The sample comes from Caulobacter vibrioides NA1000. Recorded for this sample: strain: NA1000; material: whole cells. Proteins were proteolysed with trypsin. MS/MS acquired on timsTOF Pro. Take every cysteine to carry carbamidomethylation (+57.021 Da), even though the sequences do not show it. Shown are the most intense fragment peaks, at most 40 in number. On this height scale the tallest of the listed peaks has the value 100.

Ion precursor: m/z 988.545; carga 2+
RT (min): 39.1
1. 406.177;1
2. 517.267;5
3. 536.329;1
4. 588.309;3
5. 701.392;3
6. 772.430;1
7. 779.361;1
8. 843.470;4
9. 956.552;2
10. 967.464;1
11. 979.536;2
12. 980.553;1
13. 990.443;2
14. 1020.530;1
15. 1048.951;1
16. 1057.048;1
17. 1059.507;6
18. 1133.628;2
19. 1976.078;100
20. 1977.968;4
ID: LKGTYTENLIAAIAPSTGR (0.90)
Mods: none; Elemental formula: C87H146N24O28; Calculated mass: 1975.0738 Da; Intensity explained: 86%; Bond coverage: 6 of 18; Protein match: DNA polymerase I (polA, A0A0H3CCK5); Protein positions: 667-685; Protein's organism: Caulobacter vibrioides; Stretches of unproven order: L1-L9, P15-R19
Labelled peaks: 517.267 -> y5, 588.309 -> y6, 701.392 -> y7, 772.430 -> y8, 843.470 -> y9, 956.552 -> y10, 979.536 -> precursor-H2O^2+, 1020.530 -> b9, 1133.628 -> b10, 1976.078 -> precursor